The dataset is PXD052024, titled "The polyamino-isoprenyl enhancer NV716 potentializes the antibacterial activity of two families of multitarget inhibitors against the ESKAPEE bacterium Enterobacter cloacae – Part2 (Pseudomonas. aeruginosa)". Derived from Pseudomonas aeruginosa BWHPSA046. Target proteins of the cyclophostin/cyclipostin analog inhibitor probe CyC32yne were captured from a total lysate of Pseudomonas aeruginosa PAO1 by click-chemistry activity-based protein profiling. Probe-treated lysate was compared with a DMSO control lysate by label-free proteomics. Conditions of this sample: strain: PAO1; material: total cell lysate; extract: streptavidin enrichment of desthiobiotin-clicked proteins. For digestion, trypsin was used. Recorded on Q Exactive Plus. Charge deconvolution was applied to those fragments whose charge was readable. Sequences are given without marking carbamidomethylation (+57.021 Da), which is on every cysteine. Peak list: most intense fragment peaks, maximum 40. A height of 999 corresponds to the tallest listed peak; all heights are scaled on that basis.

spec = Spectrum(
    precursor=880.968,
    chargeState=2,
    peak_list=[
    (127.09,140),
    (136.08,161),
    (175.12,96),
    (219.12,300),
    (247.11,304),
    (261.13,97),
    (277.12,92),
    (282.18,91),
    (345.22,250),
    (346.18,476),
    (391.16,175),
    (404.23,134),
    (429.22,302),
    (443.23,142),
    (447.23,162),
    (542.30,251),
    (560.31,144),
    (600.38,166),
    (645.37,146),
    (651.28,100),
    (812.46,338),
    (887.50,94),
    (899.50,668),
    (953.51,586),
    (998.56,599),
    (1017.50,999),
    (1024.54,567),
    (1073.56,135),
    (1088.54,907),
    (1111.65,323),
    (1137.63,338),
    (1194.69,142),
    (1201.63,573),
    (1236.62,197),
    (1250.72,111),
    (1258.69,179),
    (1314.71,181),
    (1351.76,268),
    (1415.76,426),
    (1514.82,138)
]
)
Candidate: M(ox)VVTLIAPIAM(ox)EDGLR - secure
PTMs: oxidation on M1 and oxidation on M11
Formula: C76H133N19O24S2
Monoisotopic mass: 1759.9212 Da
Backbone bonds with an ion: 8 of 15
Protein match: Elongation factor Tu (tufA, P09591)
Location: 362-377
Organism: Pseudomonas aeruginosa
Stretches of unproven order: M1-V2, P8-D13, G14-L15
Annotated peaks: {"y9": 1017.50, "y10": 1088.54, "y9-CH4SO": 953.51, "y11": 1201.63, "y10-CH4SO": 1024.54, "b3": 346.18, "y13": 1415.76, "y11-CH4SO": 1137.63, "b2": 247.11, "b4-H2O": 429.22, "a2": 219.12, "y13-CH4SO": 1351.76, "b5-H2O": 542.30, "y3": 345.22, "y12": 1314.71, "b4": 447.23, "b5": 560.31, "y14": 1514.82, "y12-CH4SO": 1250.72, "y1": 175.12, "b3-CH4SO": 282.18}